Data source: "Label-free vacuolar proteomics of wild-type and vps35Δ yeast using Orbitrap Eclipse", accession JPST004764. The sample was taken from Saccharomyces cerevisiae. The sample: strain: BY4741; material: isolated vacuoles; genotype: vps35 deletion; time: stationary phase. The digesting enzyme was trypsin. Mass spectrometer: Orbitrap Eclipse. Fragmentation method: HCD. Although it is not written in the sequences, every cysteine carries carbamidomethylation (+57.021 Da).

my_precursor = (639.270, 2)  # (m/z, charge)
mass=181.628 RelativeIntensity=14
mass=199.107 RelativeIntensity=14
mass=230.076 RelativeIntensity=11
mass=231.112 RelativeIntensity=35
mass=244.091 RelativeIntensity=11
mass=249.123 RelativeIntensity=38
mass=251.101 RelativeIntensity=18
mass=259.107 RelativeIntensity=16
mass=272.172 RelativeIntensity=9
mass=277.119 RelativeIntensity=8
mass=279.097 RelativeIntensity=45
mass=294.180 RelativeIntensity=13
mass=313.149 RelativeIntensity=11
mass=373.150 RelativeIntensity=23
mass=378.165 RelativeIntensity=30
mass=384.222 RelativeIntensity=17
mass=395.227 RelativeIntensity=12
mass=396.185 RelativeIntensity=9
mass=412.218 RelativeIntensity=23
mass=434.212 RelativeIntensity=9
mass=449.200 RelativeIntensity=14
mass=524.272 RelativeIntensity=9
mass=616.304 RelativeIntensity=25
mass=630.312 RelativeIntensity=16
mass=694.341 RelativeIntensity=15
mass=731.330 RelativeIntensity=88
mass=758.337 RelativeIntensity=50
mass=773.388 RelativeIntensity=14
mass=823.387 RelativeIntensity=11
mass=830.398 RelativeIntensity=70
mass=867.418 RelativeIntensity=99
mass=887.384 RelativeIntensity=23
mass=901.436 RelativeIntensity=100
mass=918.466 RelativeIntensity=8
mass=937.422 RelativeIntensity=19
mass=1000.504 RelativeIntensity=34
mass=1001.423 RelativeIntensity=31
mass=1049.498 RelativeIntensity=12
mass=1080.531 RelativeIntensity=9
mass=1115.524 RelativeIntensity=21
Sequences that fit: {"EFNESM[Oxidation]ETFK": "confident, 99%"}
Modifications: oxidation on M6
Share of listed intensity explained: 29%
Bond coverage: 6 of 9
From protein: Protein SEY1 (SEY1, Q99287)
Neutral mass: 1276.525 Da
Peak labels:
- y2, 294.18
- y3, 395.23
- y4, 524.27
- y6, 758.34
- y7, 887.38
- y8, 1001.42
- b2, 277.12
- y6-CH4SO, 694.34
- y7-CH4SO, 823.39
- y8-CH4SO, 937.42
- b2-H2O, 259.11
- b3-H2O, 373.15
- a2, 249.12
- int(ETF), 378.17